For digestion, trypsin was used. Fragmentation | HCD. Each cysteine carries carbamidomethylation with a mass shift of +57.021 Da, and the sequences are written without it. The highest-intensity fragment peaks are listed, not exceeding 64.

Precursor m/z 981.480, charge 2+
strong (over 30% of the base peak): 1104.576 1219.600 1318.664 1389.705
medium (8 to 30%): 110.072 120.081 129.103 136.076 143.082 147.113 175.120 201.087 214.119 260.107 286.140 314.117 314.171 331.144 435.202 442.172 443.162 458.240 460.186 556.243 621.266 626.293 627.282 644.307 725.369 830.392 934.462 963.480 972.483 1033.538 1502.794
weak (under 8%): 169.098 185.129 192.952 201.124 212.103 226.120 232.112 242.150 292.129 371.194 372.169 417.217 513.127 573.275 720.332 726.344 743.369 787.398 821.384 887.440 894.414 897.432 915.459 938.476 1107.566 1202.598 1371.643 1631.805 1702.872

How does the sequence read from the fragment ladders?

With m/z 981.480 and charge 2+, the precursor has a neutral mass of 1960.945 Da.

y ladder from the C-terminus, baseline water + proton = 19.018:
y1 175.120: +156.102 = R
y3 435.202: +260.082 = a gap (could be E + M, in either order)
y 621.266: +186.064 = a gap (could be W, or A + D, or E + G, in either order)
y 720.332: +99.066 = V
y 821.384: +101.052 = T
y 934.462: +113.078 = L/I
y 1033.538: +99.076 = V
y 1104.576: +71.038 = A
y 1219.600: +115.024 = maybe D
y 1318.664: +99.064 = V
y 1389.705: +71.041 = A
y 1502.794: +113.089 = L/I
y 1702.872: +200.078 = a gap (could be A + E, in either order)
The whole peptide (MH+) lies 259.08 above the last y ion, matching a gap (could be C(+57.02) + V, or M + Q, in either order)

b series read N-terminus first; origin at a proton (1.007):
b2 260.107: +259.100 = a gap (could be C(+57.02) + V, or M + Q, in either order)
b3 331.144: +71.037 = A
b4 460.186: +129.042 = E
b5 573.275: +113.089 = L/I
b6 644.307: +71.032 = A
b7 743.369: +99.062 = V

From these steps alone: [gap 259.100]AELAV[gap 115.024]AVLTV[gap 186.064][gap 260.082]R. Any L could be I.

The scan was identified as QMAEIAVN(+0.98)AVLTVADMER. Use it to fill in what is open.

The gap of 259.100 is QM, calculated 259.099.
The gap of 115.024 is N(+0.98), calculated 115.027.
The gap of 186.064 is AD, calculated 186.064.
The gap of 260.082 is ME, calculated 260.083.
Its calculated mass is 1960.960 Da, and the precursor gives 1960.945.

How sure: 90%
Fragment assignments: 175.120 (y1) | 435.202 (y3) | 621.266 (y5) | 720.332 (y6) | 821.384 (y7) | 934.462 (y8) | 1033.538 (y9) | 1104.576 (y10) | 1219.600 (y11) | 1318.664 (y12) | 1389.705 (y13) | 1502.794 (y14) | 1702.872 (y16) | 260.107 (b2) | 331.144 (b3) | 460.186 (b4) | 573.275 (b5) | 644.307 (b6) | 743.369 (b7) | 314.117 (b3-NH3) | 442.172 (b4-H2O) | 443.162 (b4-NH3) | 556.243 (b5-NH3) | 626.293 (b6-H2O) | 627.282 (b6-NH3) | 725.369 (b7-H2O) | 726.344 (b7-NH3) | 232.112 (a2) | 972.483 (parent-H2O(2+)) | 185.129 (IA internal) | 201.087 (AE internal) | 201.124 (TV internal) | 286.140 (AVN(+0.98) internal) | 314.171 (AEI internal)